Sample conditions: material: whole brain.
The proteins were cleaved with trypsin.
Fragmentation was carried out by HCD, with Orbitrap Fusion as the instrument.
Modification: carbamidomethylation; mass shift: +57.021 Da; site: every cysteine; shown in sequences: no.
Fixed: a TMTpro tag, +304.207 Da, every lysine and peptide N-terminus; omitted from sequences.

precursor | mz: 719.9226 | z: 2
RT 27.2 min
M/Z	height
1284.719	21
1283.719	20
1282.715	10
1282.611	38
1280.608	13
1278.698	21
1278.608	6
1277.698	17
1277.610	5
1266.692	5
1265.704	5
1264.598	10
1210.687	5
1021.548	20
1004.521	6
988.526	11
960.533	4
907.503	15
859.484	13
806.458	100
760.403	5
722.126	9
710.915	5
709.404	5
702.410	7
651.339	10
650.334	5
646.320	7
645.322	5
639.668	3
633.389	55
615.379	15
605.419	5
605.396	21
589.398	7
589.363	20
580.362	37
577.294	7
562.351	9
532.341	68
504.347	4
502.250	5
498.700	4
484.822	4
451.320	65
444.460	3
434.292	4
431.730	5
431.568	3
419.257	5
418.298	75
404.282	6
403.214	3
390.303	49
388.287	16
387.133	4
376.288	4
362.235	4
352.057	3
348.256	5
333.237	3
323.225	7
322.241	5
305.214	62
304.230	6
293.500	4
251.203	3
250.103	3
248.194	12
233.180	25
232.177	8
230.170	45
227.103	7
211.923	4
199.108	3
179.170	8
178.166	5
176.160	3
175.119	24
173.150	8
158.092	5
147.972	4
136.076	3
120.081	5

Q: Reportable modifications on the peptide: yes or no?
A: No reportable modification.

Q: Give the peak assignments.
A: y4 at 806.46, b1 at 418.30, b2 at 532.34, y1 at 451.32, cleaved tag at 305.21, b3 at 633.39, a1 at 390.30, y2 at 580.36, a3 at 605.40, y6 at 1021.55, b3-H2O at 615.38, y5 at 907.50, b5 at 859.48, b6 at 988.53, y2-H2O at 562.35, internal PE at 227.10, y6-NH3 at 1004.52, y3 at 709.40, parent-H2O²⁺ at 710.92, a2 at 504.35, y1-NH3 at 434.29, a6 at 960.53, internal TP at 199.11

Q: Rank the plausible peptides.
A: LNTPEEK
Confidence: confident
Other candidates: none in contention